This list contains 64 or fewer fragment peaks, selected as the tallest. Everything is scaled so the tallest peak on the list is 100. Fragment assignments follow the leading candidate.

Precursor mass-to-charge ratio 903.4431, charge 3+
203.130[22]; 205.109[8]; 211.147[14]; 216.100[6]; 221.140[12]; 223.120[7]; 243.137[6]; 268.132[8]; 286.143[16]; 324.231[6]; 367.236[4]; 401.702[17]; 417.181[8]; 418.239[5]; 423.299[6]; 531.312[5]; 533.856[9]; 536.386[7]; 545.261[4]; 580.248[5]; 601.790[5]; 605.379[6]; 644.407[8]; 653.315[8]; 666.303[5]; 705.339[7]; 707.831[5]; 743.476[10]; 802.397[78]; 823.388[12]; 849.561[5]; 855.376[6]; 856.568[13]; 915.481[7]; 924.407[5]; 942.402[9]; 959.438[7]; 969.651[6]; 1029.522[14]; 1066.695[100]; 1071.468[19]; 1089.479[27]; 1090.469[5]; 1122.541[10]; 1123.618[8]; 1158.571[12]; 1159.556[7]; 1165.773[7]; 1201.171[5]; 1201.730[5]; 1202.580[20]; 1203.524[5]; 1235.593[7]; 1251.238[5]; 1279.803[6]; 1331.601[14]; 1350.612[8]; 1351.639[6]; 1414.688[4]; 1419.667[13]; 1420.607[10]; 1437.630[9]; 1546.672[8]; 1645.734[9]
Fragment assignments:
705.339: y(5)
802.397: y(6)
401.702: y(6) 2+
915.481: y(7)
1029.522: y(8)
1158.571: y(9)
286.143: b(3)
417.181: b(4)
580.248: b(5)
959.438: b(8)
1235.593: b(10)
1350.612: b(11)
1437.630: b(12)
268.132: b(3)-H2O
Match: [+42.0106]-ATAMYLEHYLDSIENLPC[+57.0215]ELQR (confidence 99%)
Modified residues: acetylation on the N-terminus and carbamidomethylation on C18
Chemical formula: C118H182N30O39S2
Error: +16.7 ppm
Share of listed intensity explained: 28%
Backbone bonds with an ion: 12 of 21
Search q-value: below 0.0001
Source protein: Inhibitor of growth protein 5 (ING5, Q8WYH8)
Protein positions: 2-23
Stretches of unproven order: A1-A3, L6-H8, Y9-L10, C18-R22

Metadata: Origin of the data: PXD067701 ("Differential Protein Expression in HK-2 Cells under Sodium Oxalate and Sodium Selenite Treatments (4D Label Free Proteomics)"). The material is from Homo sapiens. The sample: strain: HK-2; material: cells. Proteins were cut into peptides with trypsin. Instrument = Q Exactive; fragmentation = HCD.